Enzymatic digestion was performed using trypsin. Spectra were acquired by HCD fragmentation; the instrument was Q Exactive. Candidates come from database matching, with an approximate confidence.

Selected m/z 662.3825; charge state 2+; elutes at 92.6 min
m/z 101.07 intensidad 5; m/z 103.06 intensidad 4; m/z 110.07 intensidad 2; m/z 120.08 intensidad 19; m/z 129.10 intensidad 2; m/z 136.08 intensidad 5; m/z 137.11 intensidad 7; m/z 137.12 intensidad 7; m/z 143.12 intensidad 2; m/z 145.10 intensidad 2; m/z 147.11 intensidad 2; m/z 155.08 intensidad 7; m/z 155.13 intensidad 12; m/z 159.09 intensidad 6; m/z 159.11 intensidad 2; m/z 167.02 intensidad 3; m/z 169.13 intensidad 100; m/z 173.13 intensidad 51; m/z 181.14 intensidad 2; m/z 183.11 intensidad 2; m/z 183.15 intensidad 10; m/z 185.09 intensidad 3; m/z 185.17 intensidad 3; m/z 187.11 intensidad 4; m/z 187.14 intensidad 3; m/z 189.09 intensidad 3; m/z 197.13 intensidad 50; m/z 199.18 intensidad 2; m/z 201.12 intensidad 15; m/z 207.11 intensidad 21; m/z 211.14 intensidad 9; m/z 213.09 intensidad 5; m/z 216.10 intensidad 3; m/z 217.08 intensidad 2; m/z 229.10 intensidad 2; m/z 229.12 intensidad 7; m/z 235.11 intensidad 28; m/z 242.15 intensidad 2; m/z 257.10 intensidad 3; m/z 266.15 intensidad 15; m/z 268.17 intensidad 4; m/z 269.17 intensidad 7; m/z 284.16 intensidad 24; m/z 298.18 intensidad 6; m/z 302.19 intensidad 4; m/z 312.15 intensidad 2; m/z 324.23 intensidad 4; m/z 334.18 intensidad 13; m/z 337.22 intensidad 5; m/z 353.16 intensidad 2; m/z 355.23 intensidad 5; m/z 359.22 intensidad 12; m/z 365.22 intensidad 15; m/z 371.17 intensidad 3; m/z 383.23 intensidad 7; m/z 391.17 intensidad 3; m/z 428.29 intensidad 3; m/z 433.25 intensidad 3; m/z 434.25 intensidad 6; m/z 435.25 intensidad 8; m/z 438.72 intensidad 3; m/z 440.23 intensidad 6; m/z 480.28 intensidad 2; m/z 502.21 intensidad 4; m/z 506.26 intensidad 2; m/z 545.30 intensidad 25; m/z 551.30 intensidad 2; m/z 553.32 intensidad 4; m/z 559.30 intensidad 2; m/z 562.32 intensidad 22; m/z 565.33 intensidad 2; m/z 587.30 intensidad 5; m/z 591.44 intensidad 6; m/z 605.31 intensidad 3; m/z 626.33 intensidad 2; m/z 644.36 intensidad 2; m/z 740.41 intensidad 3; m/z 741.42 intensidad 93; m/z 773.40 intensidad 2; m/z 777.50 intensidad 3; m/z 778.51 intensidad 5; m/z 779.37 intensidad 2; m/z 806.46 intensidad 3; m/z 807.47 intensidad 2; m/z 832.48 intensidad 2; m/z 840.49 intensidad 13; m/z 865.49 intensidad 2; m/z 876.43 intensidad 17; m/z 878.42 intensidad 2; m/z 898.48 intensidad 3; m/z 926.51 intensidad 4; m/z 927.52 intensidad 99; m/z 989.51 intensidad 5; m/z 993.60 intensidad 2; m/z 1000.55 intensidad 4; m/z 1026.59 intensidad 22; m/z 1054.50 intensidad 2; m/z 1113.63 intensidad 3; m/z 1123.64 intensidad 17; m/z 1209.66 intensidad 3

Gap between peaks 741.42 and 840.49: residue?
A difference of 99.07 is observed; it matches valine (V), residue mass 99.07.

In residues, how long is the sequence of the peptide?
Peptide length = 12 residues.

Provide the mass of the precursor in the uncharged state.
Computed: 1322.750 Da. Method: (m/z − 1.00728) × 2.

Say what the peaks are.
- 120.08: imm. F
- 137.12: y(1)-H2O
- 155.13: y(1)
- 159.09: imm. W
- 159.11: internal-VS-CO
- 169.13: internal-PV-CO
- 173.13: a(2)
- 183.11: b(2)-H2O
- 183.15: internal-LP-CO
- 187.11: internal-VS
- 197.13: internal-PV
- 201.12: b(2)
- 211.14: internal-LP
- 266.15: internal-PVS-H2O
- 284.16: internal-PVS
- 298.18: b(3)
- 302.19: y(2)
- 359.22: y(3)
- 383.23: internal-PVSV
- 391.17: internal-WGF
- 440.23: internal-PVWG
- 480.28: internal-PVSVP
- 545.30: y(4)
- 553.32: y(10)-H2O++
- 562.32: y(10)++
- 565.33: b(6)-H2O
- 587.30: internal-PVWGF
- 644.36: y(5)
- 741.42: y(6)
- 840.49: y(7)
- 927.52: y(8)
- 1026.59: y(9)
- 1123.64: y(10)

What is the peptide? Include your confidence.
- SLPVSVPVWGFK[Label:13C(6)15N(2)] | 0.99

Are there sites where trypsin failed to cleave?
Zero missed sites.

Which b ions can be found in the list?
b2 and b3.